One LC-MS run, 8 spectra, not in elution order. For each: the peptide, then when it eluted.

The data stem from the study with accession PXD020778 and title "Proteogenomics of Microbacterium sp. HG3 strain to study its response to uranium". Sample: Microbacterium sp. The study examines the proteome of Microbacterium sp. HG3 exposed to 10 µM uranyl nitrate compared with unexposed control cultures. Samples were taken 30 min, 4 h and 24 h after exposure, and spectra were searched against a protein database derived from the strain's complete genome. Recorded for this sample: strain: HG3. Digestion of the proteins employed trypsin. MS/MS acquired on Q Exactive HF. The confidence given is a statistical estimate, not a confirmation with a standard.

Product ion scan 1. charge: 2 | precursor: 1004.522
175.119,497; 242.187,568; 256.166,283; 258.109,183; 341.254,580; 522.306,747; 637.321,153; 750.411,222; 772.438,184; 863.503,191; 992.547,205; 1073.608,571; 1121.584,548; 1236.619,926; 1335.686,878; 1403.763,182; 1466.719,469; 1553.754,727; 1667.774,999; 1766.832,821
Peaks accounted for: y_1 at 175.12, b_2 at 242.19, b_3 at 341.25, y_4 at 522.31, y_5 at 637.32, y_6 at 750.41, b_7 at 772.44, y_7 at 863.50, y_8 at 992.55, y_9 at 1121.58, y_10 at 1236.62, y_11 at 1335.69, y_12 at 1466.72, y_13 at 1553.75, y_14 at 1667.77, y_15 at 1766.83
Possible sequences: {"IKVNSMVDEEIIDALYR": "firm, 99%"}
Retention time: 90.1 min

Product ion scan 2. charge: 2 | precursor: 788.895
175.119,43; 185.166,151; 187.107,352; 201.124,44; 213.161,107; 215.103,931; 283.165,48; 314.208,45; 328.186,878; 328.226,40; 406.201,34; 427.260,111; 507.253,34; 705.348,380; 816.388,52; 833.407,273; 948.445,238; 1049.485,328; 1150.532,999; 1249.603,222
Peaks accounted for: y_1 at 175.12, internal VL-CO at 185.17, a_2 at 187.11, internal VT at 201.12, internal VL at 213.16, b_2 at 215.10, internal LVT at 314.21, b_3 at 328.19, y_4 at 406.20, b_4 at 427.26, y_5 at 507.25, y_7 at 705.35, y_8-NH3 at 816.39, y_8 at 833.41, y_9 at 948.45, y_10 at 1049.49, y_11 at 1150.53, y_12 at 1249.60
Possible sequences: {"DVLVTTDQPTTSGSR": "firm, 99%"}
Retention time: 32.0 min

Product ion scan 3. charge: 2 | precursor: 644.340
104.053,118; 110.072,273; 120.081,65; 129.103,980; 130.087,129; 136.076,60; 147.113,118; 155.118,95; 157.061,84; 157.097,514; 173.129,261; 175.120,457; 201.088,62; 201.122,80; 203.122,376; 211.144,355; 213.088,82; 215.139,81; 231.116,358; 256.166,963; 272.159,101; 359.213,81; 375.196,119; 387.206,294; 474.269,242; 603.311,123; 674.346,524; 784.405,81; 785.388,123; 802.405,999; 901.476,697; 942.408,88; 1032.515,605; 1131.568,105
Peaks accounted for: imm(M) at 104.05, a_2 at 129.10, b_2 at 157.10, y_1 at 175.12, internal AE at 201.09, internal VM-CO at 203.12, internal VM at 231.12, b_3 at 256.17, a_4 at 359.21, y_3 at 375.20, b_4 at 387.21, y_4 at 474.27, y_5 at 603.31, y_6 at 674.35, y_7-H2O at 784.41, y_7-NH3 at 785.39, y_7 at 802.41, y_8 at 901.48, y_9 at 1032.52, y_10 at 1131.57
Possible sequences: {"GVVMVQAEVAER": "firm, 99%"}
Retention time: 40.3 min

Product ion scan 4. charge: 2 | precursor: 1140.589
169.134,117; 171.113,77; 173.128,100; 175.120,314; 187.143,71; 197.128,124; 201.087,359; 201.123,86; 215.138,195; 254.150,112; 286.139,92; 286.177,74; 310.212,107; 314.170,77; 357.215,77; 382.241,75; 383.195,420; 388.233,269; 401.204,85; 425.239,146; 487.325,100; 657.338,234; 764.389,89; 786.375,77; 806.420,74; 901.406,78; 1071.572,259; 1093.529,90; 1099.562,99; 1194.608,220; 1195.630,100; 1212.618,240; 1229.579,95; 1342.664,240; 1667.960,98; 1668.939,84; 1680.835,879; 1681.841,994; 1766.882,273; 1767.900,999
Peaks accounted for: internal PV-CO at 169.13, internal LS-CO at 173.13, y_1 at 175.12, internal PV at 197.13, b_2 at 201.09, internal LS at 201.12, a_3 at 286.18, internal LPV at 310.21, b_3 at 314.17, b_4-H2O at 383.20, y_4 at 388.23, b_4 at 401.20, internal PVLD at 425.24, y_7 at 657.34, y_8 at 786.38, y_9 at 901.41, y_12 at 1229.58, y_13 at 1342.66, y_17 at 1766.88
Possible sequences: {"AELSLPVLDLSQLDEGPDAAAR": "firm, 99%"}
Retention time: 110.4 min

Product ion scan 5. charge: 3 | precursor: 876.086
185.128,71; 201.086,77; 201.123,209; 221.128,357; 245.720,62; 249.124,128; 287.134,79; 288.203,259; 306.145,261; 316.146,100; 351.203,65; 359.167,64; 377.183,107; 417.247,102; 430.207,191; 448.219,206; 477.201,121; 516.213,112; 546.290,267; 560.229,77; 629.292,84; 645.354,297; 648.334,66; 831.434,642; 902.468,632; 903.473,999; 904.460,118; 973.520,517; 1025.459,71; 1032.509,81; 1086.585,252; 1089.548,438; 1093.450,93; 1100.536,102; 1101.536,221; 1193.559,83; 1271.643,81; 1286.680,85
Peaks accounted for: internal LA at 185.13, internal AE at 201.09, a_2 at 221.13, b_2 at 249.12, y_2 at 288.20, b_3 at 306.15, b_4-H2O at 359.17, b_4 at 377.18, y_3 at 417.25, b_5-H2O at 430.21, b_5 at 448.22, internal PTYD at 477.20, internal PAM[+15.9949]AE at 516.21, y_4 at 546.29, y_5 at 645.35, y_6 at 831.43, y_7 at 902.47, y_8 at 973.52, b_10 at 1025.46, y_18-H2O++ at 1032.51, y_9 at 1086.59, b_12 at 1193.56, y_11 at 1286.68
Possible sequences: {"TFGAAPTYDTPAM[+15.9949]AELAAWVEEIR": "firm, 99%"}
Retention time: 118.2 min

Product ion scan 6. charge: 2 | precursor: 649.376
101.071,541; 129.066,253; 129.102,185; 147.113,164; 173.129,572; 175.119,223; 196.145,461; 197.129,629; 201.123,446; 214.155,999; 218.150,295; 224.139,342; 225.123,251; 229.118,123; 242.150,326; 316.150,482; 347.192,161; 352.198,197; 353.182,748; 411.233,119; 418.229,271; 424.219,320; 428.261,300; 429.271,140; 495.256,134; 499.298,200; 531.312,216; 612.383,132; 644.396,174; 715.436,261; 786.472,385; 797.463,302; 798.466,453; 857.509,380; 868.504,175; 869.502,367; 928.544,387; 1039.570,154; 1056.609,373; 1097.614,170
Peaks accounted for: a_1 at 101.07, y_1-H2O at 129.10, y_1 at 147.11, y_2-NH3 at 201.12, a_2 at 214.16, y_2 at 218.15, b_2-H2O at 224.14, b_2-NH3 at 225.12, b_2 at 242.15, y_3 at 347.19, b_3-H2O at 352.20, b_3-NH3 at 353.18, y_4 at 418.23, b_4-NH3 at 424.22, b_5-NH3 at 495.26, y_5 at 531.31, y_6 at 644.40, y_7 at 715.44, y_8 at 786.47, y_9 at 857.51, y_10 at 928.54, y_11-NH3 at 1039.57, y_11 at 1056.61
Possible sequences: {"QIQAAAALLAEAK": "firm, 99%"}
Apparently also in the isolation window: SLDLAGQLAPGVR [z=2] - y_1 at 175.12, b_3 at 316.15, y_4 at 428.26, y_5 at 499.30, y_6 at 612.38, y_8 at 797.46, y_9 at 868.50
Retention time: 63.5 min

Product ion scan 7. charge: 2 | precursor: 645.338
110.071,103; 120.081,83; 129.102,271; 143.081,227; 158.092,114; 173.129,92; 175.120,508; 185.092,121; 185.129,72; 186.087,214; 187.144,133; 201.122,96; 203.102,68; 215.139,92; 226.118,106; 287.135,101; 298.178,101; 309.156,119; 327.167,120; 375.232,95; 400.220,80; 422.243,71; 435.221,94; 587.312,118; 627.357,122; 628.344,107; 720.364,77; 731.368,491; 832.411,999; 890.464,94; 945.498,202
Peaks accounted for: b_2 at 143.08, y_1-NH3 at 158.09, internal LS-CO at 173.13, y_1 at 175.12, internal SP at 185.09, internal TL-CO at 187.14, internal LS at 201.12, internal TT at 203.10, internal TL at 215.14, b_3-H2O at 226.12, b_4-H2O at 327.17, y_3 at 375.23, y_5 at 587.31, y_7 at 731.37, y_8 at 832.41, y_9 at 945.50
Possible sequences: {"AATTLTGSPDLSR": "firm, 99%"}
Retention time: 30.5 min

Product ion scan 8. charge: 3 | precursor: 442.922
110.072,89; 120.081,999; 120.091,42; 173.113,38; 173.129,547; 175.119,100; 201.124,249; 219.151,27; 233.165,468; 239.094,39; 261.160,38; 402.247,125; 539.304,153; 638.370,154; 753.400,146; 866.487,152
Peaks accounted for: imm(H) at 110.07, imm(F) at 120.08, internal IS-CO at 173.13, y_1 at 175.12, internal IS at 201.12, a_2 at 233.17, b_2 at 261.16, y_4 at 402.25, y_5 at 539.30, y_6 at 638.37, y_7 at 753.40, y_8 at 866.49
Possible sequences: {"FISILDVHAGVR": "firm, 99%"}
Retention time: 64.2 min